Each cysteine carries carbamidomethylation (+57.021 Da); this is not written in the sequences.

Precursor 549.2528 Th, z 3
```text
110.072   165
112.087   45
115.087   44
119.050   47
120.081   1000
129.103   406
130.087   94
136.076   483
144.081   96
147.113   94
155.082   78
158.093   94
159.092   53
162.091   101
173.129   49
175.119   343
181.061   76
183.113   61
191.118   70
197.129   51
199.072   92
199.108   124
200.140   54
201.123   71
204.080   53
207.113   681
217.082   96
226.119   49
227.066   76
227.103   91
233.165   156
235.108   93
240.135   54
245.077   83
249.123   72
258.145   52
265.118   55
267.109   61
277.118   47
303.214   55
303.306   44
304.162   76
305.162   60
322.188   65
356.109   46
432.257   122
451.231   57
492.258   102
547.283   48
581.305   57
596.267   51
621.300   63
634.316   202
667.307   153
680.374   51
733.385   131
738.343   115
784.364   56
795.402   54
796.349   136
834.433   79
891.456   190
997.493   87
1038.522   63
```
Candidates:
1. SFEDEFGTVSDKER - firm, 99%
Mods: none; Formula: C70H104N18O28; Calculated monoisotopic mass: 1644.7267 Da; Mass error: +6.0 ppm; Matched intensity: 50%; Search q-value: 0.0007; Protein: Crooked neck-like protein 1 (Crnkl1, P63154); Taxon: Mus musculus; Measured neutral mass: 1644.737 Da; Order not shown by the fragments: S1-F2, E3-E5
Fragment annotation:
175.119  y1+
304.162  y2+
432.257  y3+
547.283  y4+
634.316  y5+
733.385  y6+
834.433  y7+
891.456  y8+
1038.522  y9+
235.108  b2+
158.093  y1-NH3+
207.113  a2+
173.129  internal TV-CO
183.113  internal TV-H2O
201.123  internal TV
217.082  internal ED-CO
227.066  internal ED-H2O
240.135  internal KE-H2O
245.077  internal ED
249.123  internal FE-CO
258.145  internal KE
277.118  internal FE
112.087  immonium R-NH3
120.081  immonium F

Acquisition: The sample under study is from Mus musculus. Conditions of this sample: strain: C57BL/6J; material: isolated lung alveolar type 2 cells; genotype: Sftpc I73T knock-in with Emc3 deletion in AT2 cells (I73T/CreERT;Emc3 flox/flox). Enzyme used for proteolysis: trypsin. Note that the data were acquired on Q Exactive HF with HCD fragmentation.